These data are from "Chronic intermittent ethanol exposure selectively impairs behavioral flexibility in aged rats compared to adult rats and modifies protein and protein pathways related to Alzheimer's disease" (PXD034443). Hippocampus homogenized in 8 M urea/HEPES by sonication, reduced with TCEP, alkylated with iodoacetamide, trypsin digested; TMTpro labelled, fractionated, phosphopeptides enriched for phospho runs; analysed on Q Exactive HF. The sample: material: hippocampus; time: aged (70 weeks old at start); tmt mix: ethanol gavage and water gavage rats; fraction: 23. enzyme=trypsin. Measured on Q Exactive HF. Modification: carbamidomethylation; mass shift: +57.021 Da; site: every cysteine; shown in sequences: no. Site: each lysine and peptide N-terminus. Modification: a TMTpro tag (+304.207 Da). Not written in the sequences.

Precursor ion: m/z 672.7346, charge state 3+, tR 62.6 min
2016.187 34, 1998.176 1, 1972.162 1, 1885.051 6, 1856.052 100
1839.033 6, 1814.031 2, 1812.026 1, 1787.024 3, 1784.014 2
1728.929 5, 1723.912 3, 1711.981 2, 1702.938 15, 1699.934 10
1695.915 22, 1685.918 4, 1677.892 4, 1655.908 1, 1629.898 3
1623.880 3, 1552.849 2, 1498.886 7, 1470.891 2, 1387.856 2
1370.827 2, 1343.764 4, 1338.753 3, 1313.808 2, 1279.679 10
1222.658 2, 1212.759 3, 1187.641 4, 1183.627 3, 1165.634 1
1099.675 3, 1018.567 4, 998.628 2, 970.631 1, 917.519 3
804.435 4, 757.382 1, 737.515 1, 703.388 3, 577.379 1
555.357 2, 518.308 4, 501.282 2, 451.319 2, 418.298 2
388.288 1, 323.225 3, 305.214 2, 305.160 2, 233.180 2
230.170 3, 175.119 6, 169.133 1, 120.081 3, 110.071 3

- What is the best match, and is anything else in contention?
  KGGFTLTGQPVFR (confidence 0.99)

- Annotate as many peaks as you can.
  175.119 (y1), 518.308 (y4), 703.388 (y6), 804.435 (y7), 917.519 (y8), 1018.567 (y9), 1165.634 (y10), 1222.658 (y11), 1279.679 (y12), 737.515 (b1), 998.628 (b4), 1099.675 (b5), 1212.759 (b6), 1313.808 (b7), 1370.827 (b8), 1498.886 (b9), 305.160 (y2-17), 501.282 (y4-17), 970.631 (a4), 1470.891 (a9), 2016.187 (prec), 120.081 (immonium F), 305.214 (cleaved tag)

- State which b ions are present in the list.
  b1, b4, b5, b6, b7, b8 and b9.